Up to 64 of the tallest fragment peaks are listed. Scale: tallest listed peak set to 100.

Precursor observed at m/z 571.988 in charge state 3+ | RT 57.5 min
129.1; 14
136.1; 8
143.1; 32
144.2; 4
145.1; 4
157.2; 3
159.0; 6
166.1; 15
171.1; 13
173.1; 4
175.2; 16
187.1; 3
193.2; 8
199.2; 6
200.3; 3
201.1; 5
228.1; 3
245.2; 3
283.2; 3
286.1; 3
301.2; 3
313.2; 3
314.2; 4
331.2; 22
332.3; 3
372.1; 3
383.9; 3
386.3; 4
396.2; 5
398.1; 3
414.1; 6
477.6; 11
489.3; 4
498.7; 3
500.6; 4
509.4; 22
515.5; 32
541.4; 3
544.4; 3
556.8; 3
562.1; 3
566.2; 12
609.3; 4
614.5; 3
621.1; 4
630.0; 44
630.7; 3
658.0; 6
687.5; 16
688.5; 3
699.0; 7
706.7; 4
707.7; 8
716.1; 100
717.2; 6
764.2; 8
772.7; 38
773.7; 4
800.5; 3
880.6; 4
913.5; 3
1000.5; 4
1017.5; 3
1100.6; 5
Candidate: GLIGDKLSLEELDRR (99%)
Elemental formula: C73H128N22O25
Theoretical neutral mass: 1712.9421 Da
Intensity explained: 62%
Bond coverage: 7 of 14
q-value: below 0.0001
Protein match: Fumarate hydratase class II (fumC, A0R2U8)
Taxon: Mycolicibacterium smegmatis
Observed mass: 1712.942 Da
Order not fixed by the main ion series: G1-L2, K6-L7, S8-D13
Identified fragments:
* 175.2 = y(1)+
* 331.2 = y(2)+
* 166.1 = y(2)++
* 1017.5 = y(8)+
* 509.4 = y(8)++
* 630.0 = y(10)++
* 687.5 = y(11)++
* 716.1 = y(12)++
* 477.6 = y(12)+++
* 772.7 = y(13)++
* 515.5 = y(13)+++
* 171.1 = b(2)+
* 314.2 = y(2)-NH3+
* 541.4 = y(4)-H2O+
* 143.1 = a(2)+

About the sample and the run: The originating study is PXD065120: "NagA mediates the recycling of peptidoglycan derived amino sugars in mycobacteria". Biological source: Mycolicibacterium smegmatis. Conditions of this sample: material: whole cells; medium: Middlebrook 7H9; time: mid-exponential phase (OD600 0.8); genotype: nagA deletion mutant. The protease here was trypsin. For these measurements the instrument was Orbitrap Fusion. Fragment m/z values are accurate only to about 0.5.